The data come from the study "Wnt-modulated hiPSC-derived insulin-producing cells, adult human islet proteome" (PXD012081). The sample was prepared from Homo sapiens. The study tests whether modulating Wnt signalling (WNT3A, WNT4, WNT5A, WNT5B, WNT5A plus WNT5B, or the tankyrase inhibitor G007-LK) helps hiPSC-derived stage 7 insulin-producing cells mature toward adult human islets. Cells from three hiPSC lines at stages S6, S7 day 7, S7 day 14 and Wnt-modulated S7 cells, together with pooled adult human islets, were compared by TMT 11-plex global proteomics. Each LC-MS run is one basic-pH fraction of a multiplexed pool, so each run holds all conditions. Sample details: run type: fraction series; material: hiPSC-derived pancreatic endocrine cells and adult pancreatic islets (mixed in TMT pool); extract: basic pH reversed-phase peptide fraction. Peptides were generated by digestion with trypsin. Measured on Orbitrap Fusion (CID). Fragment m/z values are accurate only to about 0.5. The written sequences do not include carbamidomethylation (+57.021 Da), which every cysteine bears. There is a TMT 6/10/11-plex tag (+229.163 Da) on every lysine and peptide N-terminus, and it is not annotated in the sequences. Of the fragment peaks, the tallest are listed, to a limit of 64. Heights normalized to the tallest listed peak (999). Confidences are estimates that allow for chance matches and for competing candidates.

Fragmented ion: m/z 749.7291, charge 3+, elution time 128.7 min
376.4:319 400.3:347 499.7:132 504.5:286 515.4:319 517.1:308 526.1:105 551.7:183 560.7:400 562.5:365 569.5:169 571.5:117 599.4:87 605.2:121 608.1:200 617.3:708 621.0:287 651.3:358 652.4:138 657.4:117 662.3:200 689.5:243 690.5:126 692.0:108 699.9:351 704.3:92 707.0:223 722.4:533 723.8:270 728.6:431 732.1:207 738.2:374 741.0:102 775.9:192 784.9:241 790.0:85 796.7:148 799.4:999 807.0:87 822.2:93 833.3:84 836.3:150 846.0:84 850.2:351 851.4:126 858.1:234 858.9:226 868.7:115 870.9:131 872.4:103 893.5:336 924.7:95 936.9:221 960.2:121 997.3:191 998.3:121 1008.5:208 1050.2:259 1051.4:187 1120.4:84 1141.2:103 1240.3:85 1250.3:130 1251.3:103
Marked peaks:
mz,ion
376.4,y(1)+ +K
504.5,y(2)+ +Q
651.3,y(3)+ +M[+15.9949]
722.4,y(4)+ +A
599.4,y(8)++
822.2,y(13)++
605.2,b(3)+ +DPY
836.3,b(6)+ +SGS
526.1,b(8)++ +TI
569.5,b(9)++ +S
699.9,b(11)++ +LF
799.4,b(13)++ +QA
872.4,b(14)++ +M[+15.9949]
517.1,b(8)-H2O++
652.4,y(3)+ 13C
Interpretation: DPYSGSTISLFQAM[+15.9949]QK
Est. probability: 99%
Chemical formula: C94[13C]8H161N21[15N]2O31S
Theoretical neutral mass: 2246.1659 Da
Precursor error: -0.2 ppm
Share of listed intensity explained: 29%
Order not shown by the fragments: D1-Y3, S4-S6, T7-I8, L10-F11